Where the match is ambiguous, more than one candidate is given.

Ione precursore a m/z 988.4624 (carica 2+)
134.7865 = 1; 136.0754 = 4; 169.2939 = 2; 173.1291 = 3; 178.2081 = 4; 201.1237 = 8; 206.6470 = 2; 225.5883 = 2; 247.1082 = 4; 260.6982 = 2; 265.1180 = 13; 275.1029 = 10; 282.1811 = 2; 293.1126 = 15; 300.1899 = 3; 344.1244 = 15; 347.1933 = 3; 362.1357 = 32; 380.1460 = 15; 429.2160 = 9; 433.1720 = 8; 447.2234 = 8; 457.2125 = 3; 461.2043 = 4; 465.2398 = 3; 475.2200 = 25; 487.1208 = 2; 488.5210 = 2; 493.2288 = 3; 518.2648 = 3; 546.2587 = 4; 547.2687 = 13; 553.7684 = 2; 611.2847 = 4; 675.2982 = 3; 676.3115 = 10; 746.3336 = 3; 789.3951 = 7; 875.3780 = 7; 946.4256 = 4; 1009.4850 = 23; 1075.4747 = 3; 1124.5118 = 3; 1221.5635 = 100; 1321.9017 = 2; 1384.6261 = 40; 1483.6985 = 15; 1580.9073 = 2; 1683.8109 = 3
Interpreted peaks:
1221.5635 y11
1384.6261 y12
362.1357 b3-18
475.2200 b4-18
1009.4850 y9
380.1460 b3
293.1126 b2
1483.6985 y13
547.2687 y5
265.1180 a2
676.3115 y6
275.1029 b2-18
201.1237 internal-SI
433.1720 internal-YPDG
789.3951 y7
136.0754 Y immonium
546.2587 internal-PDGYL
611.2847 y11^2
173.1291 internal-SI-28
1124.5118 y10
300.1899 internal-SIV
675.2982 internal-PDGYLE
347.1933 y3
493.2288 b4
1683.8109 y15
282.1811 internal-SIV-18
Proposed sequence: EYSIVYPDGYLEAEAEK (confidence 0.99)
Modified residues: none; Chemical formula: C90H130N18O32; Monoisotopic mass: 1974.9099 Da; Precursor error: +0.2 ppm; Cleavages seen: 11 of 16; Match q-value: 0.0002; Protein's organism: Trichoplusia ni; Precursor neutral mass: 1974.910 Da; Order not fixed by the main ion series: E1-Y2, G9-Y10, A13-E14, A15-K17

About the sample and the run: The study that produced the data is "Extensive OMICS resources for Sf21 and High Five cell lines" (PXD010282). The study covers Spodoptera frugiperda and Trichoplusia ni. Recorded for this sample: strain: High Five; material: cells; extract: tryptic peptides, high pH reversed-phase prefractionated; method: MaxQuant Andromeda peak list, HCD FTMS. Enzymatic digestion was performed using trypsin. Where isotope peaks gave a fragment's charge, it was converted to its singly charged m/z.